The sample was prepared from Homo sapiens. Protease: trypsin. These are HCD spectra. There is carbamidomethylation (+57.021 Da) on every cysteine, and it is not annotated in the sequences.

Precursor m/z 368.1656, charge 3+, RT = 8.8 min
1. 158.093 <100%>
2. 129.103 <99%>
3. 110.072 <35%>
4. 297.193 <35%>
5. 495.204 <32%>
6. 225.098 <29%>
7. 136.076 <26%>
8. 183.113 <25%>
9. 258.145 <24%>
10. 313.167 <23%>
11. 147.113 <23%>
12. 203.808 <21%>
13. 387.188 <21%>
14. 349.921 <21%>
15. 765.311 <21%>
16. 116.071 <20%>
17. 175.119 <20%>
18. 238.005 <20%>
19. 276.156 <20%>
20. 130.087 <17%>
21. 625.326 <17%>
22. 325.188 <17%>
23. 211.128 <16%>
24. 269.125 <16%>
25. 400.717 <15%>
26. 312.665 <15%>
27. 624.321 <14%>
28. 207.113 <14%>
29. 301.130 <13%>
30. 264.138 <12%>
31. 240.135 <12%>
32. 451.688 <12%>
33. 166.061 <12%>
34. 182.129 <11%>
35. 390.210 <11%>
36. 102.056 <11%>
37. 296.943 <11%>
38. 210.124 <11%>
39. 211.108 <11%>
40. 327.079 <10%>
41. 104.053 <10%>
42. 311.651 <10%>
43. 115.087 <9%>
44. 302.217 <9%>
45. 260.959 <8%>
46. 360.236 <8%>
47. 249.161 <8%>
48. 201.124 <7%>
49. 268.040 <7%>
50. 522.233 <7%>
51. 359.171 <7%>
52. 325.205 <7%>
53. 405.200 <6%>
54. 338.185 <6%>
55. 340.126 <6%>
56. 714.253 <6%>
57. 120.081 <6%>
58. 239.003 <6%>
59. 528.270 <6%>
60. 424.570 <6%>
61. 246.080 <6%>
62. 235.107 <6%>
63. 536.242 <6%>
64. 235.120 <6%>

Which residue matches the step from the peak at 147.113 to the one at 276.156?
A residue mass of 129.043, that of glutamate (E), matches the observed gap of 129.043.

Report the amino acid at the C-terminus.
Lysine [K].

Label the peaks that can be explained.
147.113 [y1] | 276.156 [y2] | 405.200 [y3] | 536.242 [y4] | 765.311 [y6] | 451.688 [y7^2] | 495.204 [y8^2] | 201.124 [b2] | 338.185 [b3] | 129.103 [y1-18] | 130.087 [y1-17] | 258.145 [y2-18] | 387.188 [y3-18] | 183.113 [b2-18] | 340.126 [int SHD] | 102.056 [Imm-E] | 104.053 [Imm-M] | 110.072 [Imm-H]

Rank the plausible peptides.
LSHDNMEEK
Conf.: confident